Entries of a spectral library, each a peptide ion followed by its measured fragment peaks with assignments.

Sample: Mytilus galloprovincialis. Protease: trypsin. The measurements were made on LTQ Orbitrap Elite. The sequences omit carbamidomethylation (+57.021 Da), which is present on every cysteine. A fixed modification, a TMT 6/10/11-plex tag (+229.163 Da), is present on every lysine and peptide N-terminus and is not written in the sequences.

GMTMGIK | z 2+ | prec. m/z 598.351
110.071 14
120.080 4
133.043 2
136.075 2
186.152 3
188.159 5
229.166 3
230.170 46 [intact tag]
248.181 3
251.247 85
257.255 91
259.262 8
259.274 100
287.191 5 [b1]
376.275 22 [y1]
390.237 6 [a2]
418.232 4 [b2]
489.359 4 [y2]
519.279 9 [b3]
546.381 11 [y3]
622.324 2 [a4]
650.318 6 [b4]
677.418 7 [y4]
707.340 16 [b5]
778.466 4 [y5]
792.427 9 [a6]
820.424 8 [b6]
838.433 4
840.534 2
853.933 2
861.640 2
944.830 2
955.909 4
966.523 9
1003.438 2
1037.554 13
1038.565 57
1040.569 14
1134.451 3
1195.696 6 [precursor]
Estimated confidence: 99%

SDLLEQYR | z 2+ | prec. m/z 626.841
101.071 7 [imm Q]
102.055 8 [imm E]
110.072 6
116.071 6
136.076 27 [imm Y]
158.093 12 [y1-17]
175.119 35 [y1]
188.160 8
230.170 44 [intact tag]
247.108 6
253.242 88
257.255 89
259.274 97
321.156 13 [y2-17]
338.183 6 [y2]
360.244 6
376.276 11
432.229 43 [b2]
466.242 15 [y3]
475.346 5
517.318 6 [a3]
545.314 58 [b3]
595.285 6 [y4]
658.398 44 [b4]
678.331 23
708.367 10 [y5]
759.444 12 [a5]
787.441 56 [b5]
804.469 9
821.453 49 [y6]
887.505 6 [a6]
915.497 16 [b6]
936.481 15 [y7]
1023.505 16
1077.522 11
1079.531 10
1094.530 14
1095.545 100
1097.552 39
1252.676 13 [precursor]
Estimated confidence: 99%

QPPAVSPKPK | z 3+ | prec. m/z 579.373
110.071 37
136.076 6
175.156 9
188.159 6
230.170 78 [intact tag]
247.197 7
253.241 73
255.248 8
257.255 94
259.274 100
266.150 7 [int(PPA)]
330.234 27 [a1]
358.228 36 [b1]
365.219 10 [int(PPAV)]
367.229 17
376.276 8 [y1]
444.296 10
473.328 34 [y2]
480.314 14
623.372 6 [b4]
641.421 9 [y8^2]
722.438 7 [b5]
770.514 9
826.838 6
857.546 7
927.632 13 [y4]
1014.671 13 [y5]
1134.710 6
1184.761 7 [y7]
1219.414 6
1221.751 29
1223.762 7
1281.837 7 [y8]
1282.818 7
1291.428 6
1346.109 6
1426.846 7
1577.641 6
1633.451 7
1719.566 9
Estimated confidence: 99%